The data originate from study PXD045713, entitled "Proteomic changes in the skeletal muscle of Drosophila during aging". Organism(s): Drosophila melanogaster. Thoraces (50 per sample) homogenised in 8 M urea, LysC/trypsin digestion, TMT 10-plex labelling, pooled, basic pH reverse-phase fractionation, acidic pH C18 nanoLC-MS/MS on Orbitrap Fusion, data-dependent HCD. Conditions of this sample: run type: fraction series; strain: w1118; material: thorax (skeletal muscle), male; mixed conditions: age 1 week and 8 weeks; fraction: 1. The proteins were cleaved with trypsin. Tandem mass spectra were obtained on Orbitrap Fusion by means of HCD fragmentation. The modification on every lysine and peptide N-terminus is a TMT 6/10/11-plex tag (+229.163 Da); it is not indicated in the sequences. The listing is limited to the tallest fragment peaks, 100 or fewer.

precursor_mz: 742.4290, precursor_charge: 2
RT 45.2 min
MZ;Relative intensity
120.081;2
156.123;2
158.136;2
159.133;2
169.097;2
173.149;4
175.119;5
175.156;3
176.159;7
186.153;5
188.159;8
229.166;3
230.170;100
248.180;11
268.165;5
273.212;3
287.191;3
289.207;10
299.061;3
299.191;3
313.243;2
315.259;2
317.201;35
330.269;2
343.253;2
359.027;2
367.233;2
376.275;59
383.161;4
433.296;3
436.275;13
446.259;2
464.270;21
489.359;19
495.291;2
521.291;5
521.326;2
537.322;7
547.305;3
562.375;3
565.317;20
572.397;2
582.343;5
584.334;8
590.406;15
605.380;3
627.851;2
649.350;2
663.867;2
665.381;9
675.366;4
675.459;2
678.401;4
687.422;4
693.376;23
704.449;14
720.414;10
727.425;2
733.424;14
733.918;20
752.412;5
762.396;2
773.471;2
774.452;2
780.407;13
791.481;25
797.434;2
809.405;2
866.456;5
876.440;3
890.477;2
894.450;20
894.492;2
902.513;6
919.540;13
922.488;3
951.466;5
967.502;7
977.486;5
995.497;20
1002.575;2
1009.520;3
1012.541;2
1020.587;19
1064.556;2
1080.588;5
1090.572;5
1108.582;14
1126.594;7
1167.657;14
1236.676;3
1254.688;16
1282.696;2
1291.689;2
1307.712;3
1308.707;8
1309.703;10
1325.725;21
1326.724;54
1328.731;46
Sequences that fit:
1) SFTQSNTLK [very strong, 99%]
Modifications: only the fixed ones
Chemical formula: C60[13C]8H112N14[15N]2O20
Calculated monoisotopic mass: 1482.8448 Da
Precursor error: -0.9 ppm
Backbone bonds with an ion: 8 of 8
From protein: Chorion transcription factor Cf2 (Cf2, P20385)
Residues: 409-417
Organism: Drosophila melanogaster
Interpreted peaks:
- imm(F), 120.081
- whole tag, 230.170
- a1, 289.207
- b1, 317.201
- y1, 376.275
- a2, 436.275
- b2-H2O, 446.259
- b2, 464.270
- y2, 489.359
- a3, 537.322
- b3-H2O, 547.305
- b3, 565.317
- y3-H2O, 572.397
- y8^2, 584.334
- y3, 590.406
- a4, 665.381
- b4-H2O, 675.366
- y4-NH3, 687.422
- b4, 693.376
- y4, 704.449
- parent-H2O^2, 733.424
- parent-NH3^2, 733.918
- a5, 752.412
- b5-H2O, 762.396
- y5-H2O, 773.471
- y5-NH3, 774.452
- b5, 780.407
- y5, 791.481
- a6, 866.456
- b6-H2O, 876.440
- b6, 894.450
- y6-NH3, 902.513
- y6, 919.540
- a7, 967.502
- b7-H2O, 977.486
- b7, 995.497
- y7-H2O, 1002.575
- y7, 1020.587
- a8, 1080.588
- b8-H2O, 1090.572
- b8, 1108.582
- y8, 1167.657